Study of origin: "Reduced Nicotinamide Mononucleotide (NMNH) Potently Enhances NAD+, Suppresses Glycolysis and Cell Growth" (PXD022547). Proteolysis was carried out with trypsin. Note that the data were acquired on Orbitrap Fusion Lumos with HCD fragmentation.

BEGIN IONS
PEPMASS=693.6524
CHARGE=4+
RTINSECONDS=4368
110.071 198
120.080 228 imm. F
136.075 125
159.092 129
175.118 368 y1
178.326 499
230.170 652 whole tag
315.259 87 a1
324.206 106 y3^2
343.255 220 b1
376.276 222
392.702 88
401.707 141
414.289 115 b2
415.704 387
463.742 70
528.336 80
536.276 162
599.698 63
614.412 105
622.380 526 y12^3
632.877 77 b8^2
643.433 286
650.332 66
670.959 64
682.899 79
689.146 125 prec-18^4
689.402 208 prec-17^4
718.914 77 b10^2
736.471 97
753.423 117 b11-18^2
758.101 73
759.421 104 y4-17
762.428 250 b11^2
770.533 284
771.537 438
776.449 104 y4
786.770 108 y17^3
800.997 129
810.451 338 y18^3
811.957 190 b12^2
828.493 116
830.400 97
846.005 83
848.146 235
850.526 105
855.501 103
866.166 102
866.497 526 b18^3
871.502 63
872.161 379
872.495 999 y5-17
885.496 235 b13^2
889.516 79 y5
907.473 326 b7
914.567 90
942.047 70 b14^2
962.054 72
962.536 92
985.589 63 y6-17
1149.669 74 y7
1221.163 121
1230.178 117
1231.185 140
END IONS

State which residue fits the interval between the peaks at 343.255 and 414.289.
That is a gap of 71.034, so it matches alanine (A) (residue mass 71.037).

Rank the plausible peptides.
[TMT6plex]-LASGSFDK[TMT6plex]TASVFLLEK[TMT6plex]DR
Certainty: confident

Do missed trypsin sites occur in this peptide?
Missed sites: 2, after K8 and K17.